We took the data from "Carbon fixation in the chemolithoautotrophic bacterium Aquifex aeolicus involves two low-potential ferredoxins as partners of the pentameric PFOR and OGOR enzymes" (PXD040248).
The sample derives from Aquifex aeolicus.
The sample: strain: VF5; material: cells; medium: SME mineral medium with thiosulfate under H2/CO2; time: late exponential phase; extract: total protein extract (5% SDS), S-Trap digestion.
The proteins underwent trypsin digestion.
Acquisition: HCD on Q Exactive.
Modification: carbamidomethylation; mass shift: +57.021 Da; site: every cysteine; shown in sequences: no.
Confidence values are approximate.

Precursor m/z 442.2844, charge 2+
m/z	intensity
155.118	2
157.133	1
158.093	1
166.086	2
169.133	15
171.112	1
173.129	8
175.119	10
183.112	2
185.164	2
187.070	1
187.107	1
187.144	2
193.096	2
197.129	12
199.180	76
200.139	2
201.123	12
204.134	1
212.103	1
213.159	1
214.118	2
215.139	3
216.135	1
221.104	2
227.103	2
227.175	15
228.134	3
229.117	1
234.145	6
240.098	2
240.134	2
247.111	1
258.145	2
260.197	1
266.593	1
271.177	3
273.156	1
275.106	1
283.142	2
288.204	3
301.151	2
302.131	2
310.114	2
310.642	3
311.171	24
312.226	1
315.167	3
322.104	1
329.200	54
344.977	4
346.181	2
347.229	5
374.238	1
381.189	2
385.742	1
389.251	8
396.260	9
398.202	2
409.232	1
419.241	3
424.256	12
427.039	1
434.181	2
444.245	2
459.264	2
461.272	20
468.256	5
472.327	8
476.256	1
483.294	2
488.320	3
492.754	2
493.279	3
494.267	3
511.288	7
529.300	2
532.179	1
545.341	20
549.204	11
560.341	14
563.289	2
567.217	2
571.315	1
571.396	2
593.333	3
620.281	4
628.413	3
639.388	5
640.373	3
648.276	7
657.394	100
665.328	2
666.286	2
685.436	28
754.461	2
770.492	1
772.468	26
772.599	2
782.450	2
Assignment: IIPVNLSK, 99%
Monoisotopic mass: 882.5539 Da | Precursor error: +0.4 ppm | Share of listed intensity explained: 61% | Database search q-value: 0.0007 | Protein match: Uncharacterized protein (aq_966, O67096) | Position in protein: 49-56 | Residues the ladder does not order: S7-K8
Annotation: y6 657.394, a2 199.180, y6++ 329.200, int PVN 311.171, y4 461.272, b2 227.175, int PV-CO 169.133, y5 560.341, int PV 197.129, int IPVN 424.256, int LS 201.123, int LS-CO 173.129, int PVNLS 511.288, y2 234.145, y6-H2O 639.388, y3 347.229, int NL 228.134, int NLS 315.167, y4-NH3 444.245, int LS-H2O 183.112, int VN 214.118, int NL-CO 200.139, y7++ 385.742, y2-H2O 216.135